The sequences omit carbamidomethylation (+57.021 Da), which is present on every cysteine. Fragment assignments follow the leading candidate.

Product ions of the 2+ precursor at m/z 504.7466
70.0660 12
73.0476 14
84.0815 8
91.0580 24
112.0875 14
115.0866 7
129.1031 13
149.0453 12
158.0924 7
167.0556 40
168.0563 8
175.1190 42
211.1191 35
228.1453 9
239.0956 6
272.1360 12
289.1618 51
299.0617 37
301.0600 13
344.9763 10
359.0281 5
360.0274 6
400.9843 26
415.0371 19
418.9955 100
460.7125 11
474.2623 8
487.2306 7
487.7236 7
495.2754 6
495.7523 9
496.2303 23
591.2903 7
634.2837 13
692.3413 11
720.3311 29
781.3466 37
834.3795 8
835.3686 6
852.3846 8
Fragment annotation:
y1	175.1190
y2	289.1618
y5	634.2837
y6	781.3466
b2	228.1453
b5	591.2903
b6	720.3311
b7	834.3795
y1-NH3	158.0924
y2-NH3	272.1360
y7-NH3++	460.7125
b2-NH3	211.1191
b4-NH3	487.2306
a6	692.3413
prec-NH3++	496.2303
imm(R-NH3)	112.0875
Top candidate: ARFESENR (prob. 99%)
Monoisotopic mass: 1007.4785 Da | Bond coverage: 5 of 7 | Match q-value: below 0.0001 | Protein: DNA-directed RNA polymerase subunit beta' (rpoC, Q0RRS9) | Residues: 1159-1166 | Taxon: Frankia alni | Measured neutral mass: 1007.479 Da

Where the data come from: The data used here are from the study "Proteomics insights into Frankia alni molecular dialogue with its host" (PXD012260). Species sampled: Frankia alni ACN14a. Sample conditions: strain: ACN14a. For digestion, trypsin was used. Instrument used: Q Exactive.